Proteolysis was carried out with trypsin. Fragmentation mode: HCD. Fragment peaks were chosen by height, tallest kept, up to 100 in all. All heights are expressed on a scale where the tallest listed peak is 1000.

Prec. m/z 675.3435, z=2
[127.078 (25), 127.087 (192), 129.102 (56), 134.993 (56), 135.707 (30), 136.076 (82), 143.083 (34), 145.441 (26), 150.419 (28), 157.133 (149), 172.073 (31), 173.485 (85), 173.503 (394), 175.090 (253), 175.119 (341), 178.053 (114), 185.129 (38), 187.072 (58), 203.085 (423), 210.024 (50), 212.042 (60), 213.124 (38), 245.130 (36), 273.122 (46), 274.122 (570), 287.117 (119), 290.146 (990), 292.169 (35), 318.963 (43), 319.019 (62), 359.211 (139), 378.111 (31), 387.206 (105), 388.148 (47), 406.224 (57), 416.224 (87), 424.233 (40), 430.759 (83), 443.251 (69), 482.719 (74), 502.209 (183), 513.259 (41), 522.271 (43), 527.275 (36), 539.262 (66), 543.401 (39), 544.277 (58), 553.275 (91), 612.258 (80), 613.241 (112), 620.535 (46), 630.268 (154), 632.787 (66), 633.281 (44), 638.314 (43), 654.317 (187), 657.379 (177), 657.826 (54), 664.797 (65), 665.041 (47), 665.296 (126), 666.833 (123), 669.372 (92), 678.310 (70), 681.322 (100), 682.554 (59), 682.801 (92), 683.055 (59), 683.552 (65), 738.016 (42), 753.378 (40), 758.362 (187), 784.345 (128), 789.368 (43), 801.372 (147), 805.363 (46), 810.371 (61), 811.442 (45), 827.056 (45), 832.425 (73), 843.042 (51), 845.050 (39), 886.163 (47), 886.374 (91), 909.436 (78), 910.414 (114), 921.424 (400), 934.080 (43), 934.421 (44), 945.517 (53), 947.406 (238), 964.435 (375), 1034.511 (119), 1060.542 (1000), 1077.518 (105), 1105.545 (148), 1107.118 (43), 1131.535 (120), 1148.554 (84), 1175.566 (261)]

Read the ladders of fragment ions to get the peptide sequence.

The neutral mass calculated from the precursor m/z 675.3435 and charge 2+ is 1348.672 Da.

y ladder, starting at 19.018 for water plus a proton, read from the C-terminus:
y1 175.119: +156.101 = R
y2 290.146: +115.027 = D
y ion 681.322: +391.176 = an unassigned stretch
y ion 810.371: +129.049 = E
y ion 909.436: +99.065 = V
Delta (MH+ - last y): 440.24 = an unassigned stretch

From the N-terminus, the b series, with one proton (1.007) as its origin:
b2 172.073: +171.066 = a gap (could be G + N, in either order)
b ion 669.372: +497.299 = an unassigned stretch
b ion 832.425: +163.053 = Y
b ion 945.517: +113.092 = L/I
b ion 1060.542: +115.025 = D
b ion 1175.566: +115.024 = D
End of the b ladder to MH+ - H2O: 156.10 = R

The complement of y 909.436 lies 269.18 from b 172.073: a gap (could be L/I + R, in either order)

These singly charged ions give only part of the sequence: (171.066 Da)(269.18 Da)VEYLDDR. Leu and Ile weigh the same, so both are written L.

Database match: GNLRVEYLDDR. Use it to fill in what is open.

- GN: calculated 171.064, observed 171.066
- LR: calculated 269.185, observed 269.18
Peptide mass: 1348.674 Da (calculated).

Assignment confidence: confident
Fragment annotation: 175.119 = y(1) | 290.146 = y(2) | 681.322 = y(5) | 810.371 = y(6) | 909.436 = y(7) | 172.073 = b(2) | 669.372 = b(6) | 832.425 = b(7) | 945.517 = b(8) | 1060.542 = b(9) | 1175.566 = b(10) | 273.122 = y(2)-NH3 | 388.148 = y(3)-NH3 | 638.314 = y(10)-NH3(2+) | 424.233 = b(4)-NH3 | 522.271 = b(9)-NH3(2+) | 666.833 = p-NH3(2+) | 136.076 = Imm-Y